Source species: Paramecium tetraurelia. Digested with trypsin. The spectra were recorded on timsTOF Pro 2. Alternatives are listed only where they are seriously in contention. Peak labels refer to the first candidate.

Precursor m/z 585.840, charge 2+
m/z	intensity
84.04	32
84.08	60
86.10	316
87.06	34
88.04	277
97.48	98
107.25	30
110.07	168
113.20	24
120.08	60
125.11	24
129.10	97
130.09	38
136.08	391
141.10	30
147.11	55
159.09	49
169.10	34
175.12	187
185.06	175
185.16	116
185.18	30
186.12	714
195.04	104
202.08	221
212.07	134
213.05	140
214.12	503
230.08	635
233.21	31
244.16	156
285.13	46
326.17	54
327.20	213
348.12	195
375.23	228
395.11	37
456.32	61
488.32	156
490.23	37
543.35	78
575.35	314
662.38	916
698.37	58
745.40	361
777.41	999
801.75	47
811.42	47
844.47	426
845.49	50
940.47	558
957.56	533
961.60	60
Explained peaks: y1 +K 147.11, y4 +PVI 456.32, y5 +S 543.35, y7 +SD 745.40, y8 +V 844.47, y9 +I 957.56, b2 +NV 214.12, b3 +I 327.20, y1-H2O 129.10, y1-NH3 130.09, a1 87.06, a2 186.12, imm K-NH3 84.08, imm L/I 86.10, imm D 88.04
Rank 1: NVIVSDSPVIK (99%)
Modified residues: none
Formula: C52H91N13O17
Monoisotopic mass: 1169.6656 Da
Share of listed intensity explained: 36%
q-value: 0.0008
Likely co-fragmented peptide: DNYDSSLSLR (2+), giving y1 175.12, b2 230.08, y3 375.23, y4 488.32, y5 575.35, y6 662.38, y7 777.41, y8 940.47